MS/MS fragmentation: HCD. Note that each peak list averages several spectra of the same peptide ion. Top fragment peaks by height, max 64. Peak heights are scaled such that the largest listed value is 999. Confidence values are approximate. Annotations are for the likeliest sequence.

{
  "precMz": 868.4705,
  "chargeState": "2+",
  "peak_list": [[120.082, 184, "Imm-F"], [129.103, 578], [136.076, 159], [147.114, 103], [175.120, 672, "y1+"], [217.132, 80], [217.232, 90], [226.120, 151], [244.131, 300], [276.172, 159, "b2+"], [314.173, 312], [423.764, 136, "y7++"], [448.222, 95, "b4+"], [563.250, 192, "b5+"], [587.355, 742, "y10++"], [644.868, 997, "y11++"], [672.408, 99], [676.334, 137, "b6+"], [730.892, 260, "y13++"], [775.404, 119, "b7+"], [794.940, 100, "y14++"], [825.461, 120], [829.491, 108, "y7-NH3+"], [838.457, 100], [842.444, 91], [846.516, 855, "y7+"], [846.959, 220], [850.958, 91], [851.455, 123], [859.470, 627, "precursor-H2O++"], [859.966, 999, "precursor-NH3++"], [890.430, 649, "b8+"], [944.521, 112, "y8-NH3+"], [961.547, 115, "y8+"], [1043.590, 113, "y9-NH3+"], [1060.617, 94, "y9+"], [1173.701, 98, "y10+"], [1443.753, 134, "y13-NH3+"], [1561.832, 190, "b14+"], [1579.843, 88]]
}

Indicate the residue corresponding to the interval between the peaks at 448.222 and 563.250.
Peak-to-peak difference 115.028; matches aspartate (D), residue mass 115.027.

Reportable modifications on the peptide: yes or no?
No, nothing to report.

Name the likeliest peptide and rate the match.
1) FKGDDIVDTVTLTRR (99%)